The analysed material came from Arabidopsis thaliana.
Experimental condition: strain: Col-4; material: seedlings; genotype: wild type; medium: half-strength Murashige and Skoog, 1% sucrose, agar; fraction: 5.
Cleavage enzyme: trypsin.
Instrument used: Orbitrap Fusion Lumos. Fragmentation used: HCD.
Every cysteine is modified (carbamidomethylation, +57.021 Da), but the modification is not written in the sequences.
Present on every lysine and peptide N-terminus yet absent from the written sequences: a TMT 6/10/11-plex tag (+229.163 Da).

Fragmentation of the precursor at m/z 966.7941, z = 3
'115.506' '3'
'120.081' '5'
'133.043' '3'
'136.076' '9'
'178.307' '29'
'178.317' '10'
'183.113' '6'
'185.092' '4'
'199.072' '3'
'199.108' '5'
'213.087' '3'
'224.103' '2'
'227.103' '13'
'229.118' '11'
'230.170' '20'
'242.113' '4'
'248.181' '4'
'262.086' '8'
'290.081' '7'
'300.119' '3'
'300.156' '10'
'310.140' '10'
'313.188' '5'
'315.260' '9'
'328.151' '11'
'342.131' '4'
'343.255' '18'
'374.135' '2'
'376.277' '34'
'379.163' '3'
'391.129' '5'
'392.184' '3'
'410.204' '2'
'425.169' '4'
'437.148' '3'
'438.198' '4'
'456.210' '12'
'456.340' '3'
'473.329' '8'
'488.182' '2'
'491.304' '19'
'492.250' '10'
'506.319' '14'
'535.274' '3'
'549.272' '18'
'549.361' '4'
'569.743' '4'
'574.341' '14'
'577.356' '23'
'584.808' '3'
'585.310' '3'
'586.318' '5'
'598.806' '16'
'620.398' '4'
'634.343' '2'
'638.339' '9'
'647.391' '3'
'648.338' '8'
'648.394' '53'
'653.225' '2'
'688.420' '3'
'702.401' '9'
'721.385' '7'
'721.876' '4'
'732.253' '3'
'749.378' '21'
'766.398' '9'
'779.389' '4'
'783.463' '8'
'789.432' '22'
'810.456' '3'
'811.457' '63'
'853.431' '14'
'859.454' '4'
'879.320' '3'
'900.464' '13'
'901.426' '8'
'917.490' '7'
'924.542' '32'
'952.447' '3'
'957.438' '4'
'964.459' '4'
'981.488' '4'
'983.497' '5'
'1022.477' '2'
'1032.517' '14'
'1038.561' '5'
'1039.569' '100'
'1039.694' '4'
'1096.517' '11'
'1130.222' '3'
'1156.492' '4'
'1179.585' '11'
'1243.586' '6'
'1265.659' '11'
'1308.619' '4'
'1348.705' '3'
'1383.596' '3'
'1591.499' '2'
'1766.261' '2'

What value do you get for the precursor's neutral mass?
2897.360 Da, the result of (m/z minus 1.00728) times 3.

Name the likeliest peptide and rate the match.
IYAAYIDPETCEFDQSQM[Oxidation]DK [very strong, 99%]

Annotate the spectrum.
376.277: y1 +K, 491.304: y2 +D, 638.339: y3 +M[Oxidation], 766.398: y4 +Q, 853.431: y5 +S, 981.488: y6 +Q, 1096.517: y7 +D, 1243.586: y8 +F, 343.255: b1 +I, 506.319: b2 +Y, 577.356: b3 +A, 648.394: b4 +A, 811.457: b5 +Y, 924.542: b6 +I, 1039.569: b7 +D, 1265.659: b9 +PE, 574.341: y3-CH4SO, 702.401: y4-CH4SO, 749.378: y4-NH3, 789.432: y5-CH4SO, 917.490: y6-CH4SO, 964.459: y6-NH3, 1032.517: y7-CH4SO, 1179.585: y8-CH4SO, 1348.705: b10-H2O, 315.260: a1, 549.361: a3, 620.398: a4, 783.463: a5, 185.092: DP-CO internal, 199.108: PE-CO internal, 213.087: DP internal, 227.103: PE internal, 229.118: ID internal, 262.086: TC internal, 290.081: CE internal, 310.140: PET-H2O internal, 328.151: PET internal, 342.131: DPE internal, 391.129: ETC internal, 392.184: YID internal, 437.148: CEF internal, 488.182: PETC internal, 120.081: imm F, 133.043: imm C(cam), 136.076: imm Y, 230.170: intact tag